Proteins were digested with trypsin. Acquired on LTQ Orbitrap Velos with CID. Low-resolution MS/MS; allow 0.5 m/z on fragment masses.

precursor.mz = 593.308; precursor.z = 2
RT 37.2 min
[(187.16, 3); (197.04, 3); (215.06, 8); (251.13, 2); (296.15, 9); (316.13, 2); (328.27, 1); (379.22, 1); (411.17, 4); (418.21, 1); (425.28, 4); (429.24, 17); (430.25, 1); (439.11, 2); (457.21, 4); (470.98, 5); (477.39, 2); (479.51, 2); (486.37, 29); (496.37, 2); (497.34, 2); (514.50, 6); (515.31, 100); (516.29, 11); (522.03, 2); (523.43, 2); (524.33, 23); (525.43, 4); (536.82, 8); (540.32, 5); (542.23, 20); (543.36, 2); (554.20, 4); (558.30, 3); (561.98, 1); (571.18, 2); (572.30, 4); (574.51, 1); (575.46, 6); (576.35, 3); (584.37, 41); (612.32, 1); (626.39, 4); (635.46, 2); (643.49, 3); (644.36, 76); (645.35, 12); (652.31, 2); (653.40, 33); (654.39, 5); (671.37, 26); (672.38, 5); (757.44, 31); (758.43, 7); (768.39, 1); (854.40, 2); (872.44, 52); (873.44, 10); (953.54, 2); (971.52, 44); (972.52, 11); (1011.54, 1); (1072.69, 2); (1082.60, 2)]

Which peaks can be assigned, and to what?
y(4) at 515.31, y(5) at 644.36, y(7) at 872.44, y(8) at 971.52, precursor-H2O++ at 584.37, b(6)-H2O at 653.40, y(6) at 757.44, y(8)++ at 486.37, b(6) at 671.37, b(5)-H2O at 524.33, b(5) at 542.23, b(4) at 429.24, y(5) 13C at 645.35, y(4) 13C at 516.29, y(8) 13C at 972.52, y(7) 13C at 873.44, b(3)-H2O at 296.15, b(2) at 215.06, y(9)++ at 536.82, y(6) 13C at 758.43, b(6) 13C at 672.38, b(4)-H2O at 411.17, y(5)-H2O at 626.39, b(5)-H2O 13C at 525.43, a(6) at 643.49, b(2)-H2O at 197.04, a(2) at 187.16, b(5) 13C at 543.36, y(9) at 1072.69, y(8)-H2O at 953.54, b(9) at 1011.54, y(3) at 418.21, b(4) 13C at 430.25, b(7) at 768.39

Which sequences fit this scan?
- LTVDLEPNER: confident

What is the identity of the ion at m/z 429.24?
That peak, m/z 429.24, is b(4): the first 4 residues (LTVD), charge 1+.